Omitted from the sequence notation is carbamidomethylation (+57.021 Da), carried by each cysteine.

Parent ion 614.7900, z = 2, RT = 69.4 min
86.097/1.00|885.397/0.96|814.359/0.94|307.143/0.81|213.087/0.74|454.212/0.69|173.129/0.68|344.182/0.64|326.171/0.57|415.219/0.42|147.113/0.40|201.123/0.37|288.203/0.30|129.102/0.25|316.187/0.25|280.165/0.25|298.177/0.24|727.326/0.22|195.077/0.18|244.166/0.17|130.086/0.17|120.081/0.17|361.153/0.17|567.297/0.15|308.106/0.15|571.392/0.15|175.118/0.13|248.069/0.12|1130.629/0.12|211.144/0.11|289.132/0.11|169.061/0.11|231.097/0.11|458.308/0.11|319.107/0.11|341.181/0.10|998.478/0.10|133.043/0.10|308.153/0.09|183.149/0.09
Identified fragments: 147.113 is y1 +K, 307.143 is y2 +C, 454.212 is y3 +F, 567.297 is y4 +I, 727.326 is y5 +C, 814.359 is y6 +S, 885.397 is y7 +A, 998.478 is y8 +L, 231.097 is b2 +[+42.0106]-TS, 344.182 is b3 +L, 415.219 is b4 +A, 129.102 is y1-H2O, 130.086 is y1-NH3, 289.132 is y2-H2O, 213.087 is b2-H2O, 326.171 is b3-H2O, 316.187 is a3, 173.129 is int(SL-CO), 201.123 is int(SL), 248.069 is int(SC), 308.106 is int(FC), 319.107 is int(ASC), 361.153 is int(SCI), 86.097 is Imm-L/I, 120.081 is Imm-F, 133.043 is Imm-C(cam)
Best match: [+42.0106]-TSLASCIFCK
Reliability: confident
Modifications: acetylation on the N-terminus; Chemical formula: C52H85N13O17S2; Calculated monoisotopic mass: 1227.5628 Da; Precursor error: +2.2 ppm; Matched intensity: 83%; Bond coverage: 8 of 9; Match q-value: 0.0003; Protein's organism: Verticillium dahliae

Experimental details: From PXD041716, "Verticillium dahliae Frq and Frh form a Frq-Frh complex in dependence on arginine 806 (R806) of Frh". Species of origin: Verticillium dahliae JR2. Mycelia grown 2 days in simulated xylem medium in light; GFP-trap pull-down; chloroform-methanol extraction; trypsin digestion with RapiGest; StageTip cleanup; LC-MS/MS on Q Exactive HF (HCD); MaxQuant/Perseus label-free analysis. Conditions of this sample: strain: JR2; material: mycelium; medium: simulated xylem medium (liquid); time: 2 days. Protein cleavage by trypsin. Setup: Q Exactive HF, HCD.